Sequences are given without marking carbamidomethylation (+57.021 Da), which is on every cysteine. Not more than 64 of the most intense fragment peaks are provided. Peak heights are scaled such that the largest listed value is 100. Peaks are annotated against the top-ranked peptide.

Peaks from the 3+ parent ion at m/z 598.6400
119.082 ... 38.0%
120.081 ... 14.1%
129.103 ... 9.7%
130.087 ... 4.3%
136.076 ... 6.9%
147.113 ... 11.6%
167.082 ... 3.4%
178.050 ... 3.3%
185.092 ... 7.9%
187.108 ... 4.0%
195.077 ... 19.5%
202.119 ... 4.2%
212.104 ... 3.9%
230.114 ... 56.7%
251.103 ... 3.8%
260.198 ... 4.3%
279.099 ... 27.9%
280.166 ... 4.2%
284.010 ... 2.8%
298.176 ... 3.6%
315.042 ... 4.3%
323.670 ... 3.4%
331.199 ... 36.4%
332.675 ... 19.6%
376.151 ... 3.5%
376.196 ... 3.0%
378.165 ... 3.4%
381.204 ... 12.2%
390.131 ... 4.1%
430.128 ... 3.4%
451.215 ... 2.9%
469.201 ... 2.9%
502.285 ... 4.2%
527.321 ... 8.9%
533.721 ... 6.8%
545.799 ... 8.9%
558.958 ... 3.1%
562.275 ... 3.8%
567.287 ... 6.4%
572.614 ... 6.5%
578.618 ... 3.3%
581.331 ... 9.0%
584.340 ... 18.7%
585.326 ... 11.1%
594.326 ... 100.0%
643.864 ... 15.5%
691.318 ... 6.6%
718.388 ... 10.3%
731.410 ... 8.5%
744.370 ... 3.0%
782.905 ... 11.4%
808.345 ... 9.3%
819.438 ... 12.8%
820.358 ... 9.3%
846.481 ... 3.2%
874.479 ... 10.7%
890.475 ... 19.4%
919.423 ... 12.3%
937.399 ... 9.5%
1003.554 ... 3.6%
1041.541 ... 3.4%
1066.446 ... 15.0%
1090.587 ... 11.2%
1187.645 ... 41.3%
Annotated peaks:
147.113	y1
260.198	y2
581.331	y5
718.388	y6
819.438	y7
890.475	y8
1003.554	y9
502.285	y9^2
1090.587	y10
545.799	y10^2
1187.645	y11
594.326	y11^2
643.864	y12^2
782.905	y14^2
230.114	b2
129.103	y1-H2O
130.087	y1-NH3
585.326	y11-H2O^2
212.104	b2-H2O
376.151	b3-NH3
202.119	a2
167.082	int PS-H2O
185.092	int PS
251.103	int YD-CO
279.099	int YD
280.166	int PSL-H2O
298.176	int PSL
378.165	int YDV
136.076	immonium Y
Proposed peptide: TQYDVPSLATHSAYLK
Est. probability: 0.99
Calculated mass: 1792.8996 Da
Explained intensity: 56%
Cleavages seen: 11 of 15
Probably co-isolated: M(ox)FRPMEEEFGPVPSK [z=3] - y3 331.199, b3 451.215, y5 527.321, y6 584.340, y7 731.410, b6 808.345, b7 937.399

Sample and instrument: Source organism: Homo sapiens. Method used for fragmentation: HCD.